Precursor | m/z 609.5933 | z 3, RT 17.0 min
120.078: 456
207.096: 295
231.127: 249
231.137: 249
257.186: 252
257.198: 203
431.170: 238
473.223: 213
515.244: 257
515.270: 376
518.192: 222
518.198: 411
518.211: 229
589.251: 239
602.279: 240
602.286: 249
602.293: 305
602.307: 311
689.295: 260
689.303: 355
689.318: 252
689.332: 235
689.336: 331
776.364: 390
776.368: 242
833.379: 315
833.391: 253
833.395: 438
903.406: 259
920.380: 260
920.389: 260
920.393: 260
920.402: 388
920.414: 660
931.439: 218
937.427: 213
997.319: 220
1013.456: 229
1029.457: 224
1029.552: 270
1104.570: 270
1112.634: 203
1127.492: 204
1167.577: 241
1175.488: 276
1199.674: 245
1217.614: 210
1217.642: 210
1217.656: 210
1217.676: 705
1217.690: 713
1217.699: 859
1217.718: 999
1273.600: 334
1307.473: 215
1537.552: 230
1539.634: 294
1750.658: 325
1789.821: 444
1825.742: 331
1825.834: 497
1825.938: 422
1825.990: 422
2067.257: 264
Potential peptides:
- (+42.01)-MNTFQDQSGSSSNREP (90%)
Monoisotopic mass: 1825.7537 Da; Cleavages seen: 7 of 15; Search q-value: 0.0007; Protein: Nuclear receptor coactivator 4 (NCOA4, Q13772); Protein positions: 1-16; Species: Homo sapiens
Fragment matches: 120.078 is immonium F, 515.270 is y4, 518.211 is b4-H2O, 602.286 is y5, 689.318 is y6, 776.364 is y7, 833.379 is y8, 903.406 is y9-NH3, 920.402 is y9, 1539.634 is y14

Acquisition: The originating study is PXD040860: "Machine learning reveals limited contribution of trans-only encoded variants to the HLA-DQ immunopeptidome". The biological material was derived from Homo sapiens. No digest: the peptides were measured without adding a protease. Acquisition was done on TripleTOF 5600.